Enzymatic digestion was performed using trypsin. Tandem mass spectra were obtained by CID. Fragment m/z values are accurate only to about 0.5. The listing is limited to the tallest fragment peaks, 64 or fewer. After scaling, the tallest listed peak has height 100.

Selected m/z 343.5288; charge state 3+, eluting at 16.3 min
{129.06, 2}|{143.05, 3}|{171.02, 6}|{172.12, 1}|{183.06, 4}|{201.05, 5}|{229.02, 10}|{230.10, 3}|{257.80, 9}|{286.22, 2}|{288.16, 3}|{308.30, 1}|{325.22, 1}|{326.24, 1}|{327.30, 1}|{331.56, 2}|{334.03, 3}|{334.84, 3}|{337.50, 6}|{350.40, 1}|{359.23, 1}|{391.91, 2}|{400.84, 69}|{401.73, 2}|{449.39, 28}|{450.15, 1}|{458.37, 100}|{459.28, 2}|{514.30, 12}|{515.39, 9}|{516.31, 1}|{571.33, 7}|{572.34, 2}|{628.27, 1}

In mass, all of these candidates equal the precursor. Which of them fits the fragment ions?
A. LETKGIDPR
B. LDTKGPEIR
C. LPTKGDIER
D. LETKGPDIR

Answer: B
Count the b and y ions that match: 1 for A, 11 for B, 2 for C and 2 for D.

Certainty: 99%
Identified fragments: 288.16 = y2, 514.30 = y4, 257.80 = y4++, 571.33 = y5, 400.84 = y7++, 229.02 = b2, 449.39 = y8-H2O++, 201.05 = a2, 458.37 = y8++ or b4, 572.34 = y5 M+1